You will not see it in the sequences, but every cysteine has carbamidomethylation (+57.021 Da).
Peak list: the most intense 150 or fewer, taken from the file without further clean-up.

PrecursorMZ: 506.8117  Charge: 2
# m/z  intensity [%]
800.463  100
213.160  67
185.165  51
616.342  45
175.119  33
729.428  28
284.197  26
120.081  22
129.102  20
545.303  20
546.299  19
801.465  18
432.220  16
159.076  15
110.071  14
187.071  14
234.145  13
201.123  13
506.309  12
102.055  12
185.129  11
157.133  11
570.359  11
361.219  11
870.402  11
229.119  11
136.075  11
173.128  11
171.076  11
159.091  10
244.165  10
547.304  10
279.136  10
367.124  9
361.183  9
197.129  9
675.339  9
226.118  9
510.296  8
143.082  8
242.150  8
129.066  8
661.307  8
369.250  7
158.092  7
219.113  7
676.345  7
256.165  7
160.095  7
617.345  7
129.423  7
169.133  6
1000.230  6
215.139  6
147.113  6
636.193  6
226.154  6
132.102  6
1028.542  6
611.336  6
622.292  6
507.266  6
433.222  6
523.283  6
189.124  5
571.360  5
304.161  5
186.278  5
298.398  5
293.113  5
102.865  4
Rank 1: VLALALAGER
Confidence: very high
Not ruled out: none
Mods: none
Mass error: +1.2 ppm
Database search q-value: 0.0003
Organism: Mycobacterium tuberculosis
Neutral mass: 1011.609 Da
Explained peaks: {"102.06": "Imm-E", "129.07": "int(AG)", "157.13": "int(LA-CO)", "158.09": "y1-NH3", "159.08": "int(GE-CO)", "175.12": "y1", "185.13": "int(LA)", "185.17": "a2", "187.07": "int(GE)", "213.16": "b2", "242.15": "int(LAG)", "256.17": "int(ALA)", "284.20": "b3", "304.16": "y2", "361.18": "y3", "369.25": "int(LALA)", "432.22": "y4", "433.22": "y4 isotope", "545.30": "y5", "616.34": "y6", "617.35": "y6 isotope", "729.43": "y7", "800.46": "y8", "801.47": "y8 isotope"}

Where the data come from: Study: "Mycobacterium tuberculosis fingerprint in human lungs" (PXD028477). Organisms in this study: Homo sapiens and Mycobacterium tuberculosis H37Rv. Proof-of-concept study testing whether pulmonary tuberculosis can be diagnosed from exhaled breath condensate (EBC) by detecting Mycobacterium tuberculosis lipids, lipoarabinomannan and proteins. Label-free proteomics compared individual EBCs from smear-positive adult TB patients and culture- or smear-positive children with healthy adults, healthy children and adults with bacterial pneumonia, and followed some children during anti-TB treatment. The sample: material: exhaled breath condensate; extract: total protein, trypsin digest. The digest was prepared with trypsin. MS/MS acquired on Q Exactive HF-X.